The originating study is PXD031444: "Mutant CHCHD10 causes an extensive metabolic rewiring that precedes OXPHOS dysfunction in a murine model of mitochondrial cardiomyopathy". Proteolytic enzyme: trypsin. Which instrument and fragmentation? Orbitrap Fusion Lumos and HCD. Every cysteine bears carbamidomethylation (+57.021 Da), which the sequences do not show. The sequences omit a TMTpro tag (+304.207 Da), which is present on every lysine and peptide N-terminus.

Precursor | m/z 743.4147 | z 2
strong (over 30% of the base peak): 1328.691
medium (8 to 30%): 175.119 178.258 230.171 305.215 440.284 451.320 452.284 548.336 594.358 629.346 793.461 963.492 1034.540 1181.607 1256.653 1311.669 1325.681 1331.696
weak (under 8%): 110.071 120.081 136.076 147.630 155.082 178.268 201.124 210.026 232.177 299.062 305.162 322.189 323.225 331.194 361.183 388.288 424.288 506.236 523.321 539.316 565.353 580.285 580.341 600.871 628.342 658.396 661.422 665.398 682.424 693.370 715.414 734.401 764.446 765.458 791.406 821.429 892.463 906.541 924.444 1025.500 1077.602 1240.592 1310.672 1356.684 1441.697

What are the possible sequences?
* FAAAQIGNSFR - 99%

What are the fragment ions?
120.08 imm(F), 175.12 y_1+, 305.16 y_2-NH3+, 305.22 tag ion, 322.19 y_2+, 424.29 a_1+, 452.28 b_1+, 506.24 y_4-NH3+, 523.32 b_2+, 580.29 y_5+, 594.36 b_3+, 665.40 b_4+, 693.37 y_6+, 734.40 prec-H2O++, 765.46 a_5+, 793.46 b_5+, 821.43 y_7+, 892.46 y_8+, 906.54 b_6+, 1034.54 y_10+, 1077.60 b_8+